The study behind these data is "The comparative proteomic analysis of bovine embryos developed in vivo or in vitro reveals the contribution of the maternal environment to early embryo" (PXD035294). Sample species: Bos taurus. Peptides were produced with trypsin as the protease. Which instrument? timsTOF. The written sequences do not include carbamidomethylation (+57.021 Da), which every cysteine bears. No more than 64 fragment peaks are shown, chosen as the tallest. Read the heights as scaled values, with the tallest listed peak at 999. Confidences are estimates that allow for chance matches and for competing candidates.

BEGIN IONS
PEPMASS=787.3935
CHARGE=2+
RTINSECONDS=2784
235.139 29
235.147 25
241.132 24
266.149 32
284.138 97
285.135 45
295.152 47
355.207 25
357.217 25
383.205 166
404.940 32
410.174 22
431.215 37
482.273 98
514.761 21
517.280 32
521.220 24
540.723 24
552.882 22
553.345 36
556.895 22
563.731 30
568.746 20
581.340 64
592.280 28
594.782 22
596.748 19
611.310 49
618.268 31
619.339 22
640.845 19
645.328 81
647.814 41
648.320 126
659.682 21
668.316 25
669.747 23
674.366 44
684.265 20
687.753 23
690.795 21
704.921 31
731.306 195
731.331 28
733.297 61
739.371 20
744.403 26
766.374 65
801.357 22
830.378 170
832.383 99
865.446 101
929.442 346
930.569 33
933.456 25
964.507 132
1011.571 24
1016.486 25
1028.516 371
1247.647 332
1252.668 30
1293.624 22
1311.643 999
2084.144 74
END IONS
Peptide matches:
#1 YVPWVVVNGEHM[+15.9949]K 0.99
Mods: oxidation on M12; Chemical formula: C73H108N18O19S; Calculated mass: 1572.7759 Da; Error: -2.2 ppm; Matched intensity: 65%; Protein: Gamma-interferon-inducible lysosomal thiol reductase (IFI30, A6QPN6); Residues whose order the peaks leave open: Y1-V2, P3-W4, N8-K13
Fragment ions: 1311.643 [y11] | 1028.516 [y9] | 929.442 [y8] | 1247.647 [y11-CH4SO] | 731.306 [y6] | 830.378 [y7] | 383.205 [int VPW] | 865.446 [y8-CH4SO] | 482.273 [int VPWV] | 284.138 [int PW] | 645.328 [b5] | 581.340 [int PWVVV] | 647.814 [y11-NH3(2+)] | 744.403 [b6] | 235.147 [a2] | 1293.624 [y11-H2O] | 514.761 [y9(2+)]